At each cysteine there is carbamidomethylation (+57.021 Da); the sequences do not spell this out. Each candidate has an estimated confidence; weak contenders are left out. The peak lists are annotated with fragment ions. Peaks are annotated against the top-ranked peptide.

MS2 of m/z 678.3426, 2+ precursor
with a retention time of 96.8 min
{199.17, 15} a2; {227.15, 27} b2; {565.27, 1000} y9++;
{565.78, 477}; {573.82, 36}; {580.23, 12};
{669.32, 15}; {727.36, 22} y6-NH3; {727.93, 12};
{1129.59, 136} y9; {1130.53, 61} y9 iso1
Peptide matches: {"LLPCQTFAFMK": "tentative"}

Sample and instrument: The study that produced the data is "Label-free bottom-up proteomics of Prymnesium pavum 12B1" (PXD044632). Organism: Prymnesium parvum. Experimental condition: strain: 12B1; material: lyophilized cell pellet; extract: tryptic peptides (urea/SDS lysate). Digestion of the proteins employed trypsin. Instrument = Orbitrap Fusion; fragmentation = CID. Expect fragment mass errors of up to 0.5 m/z.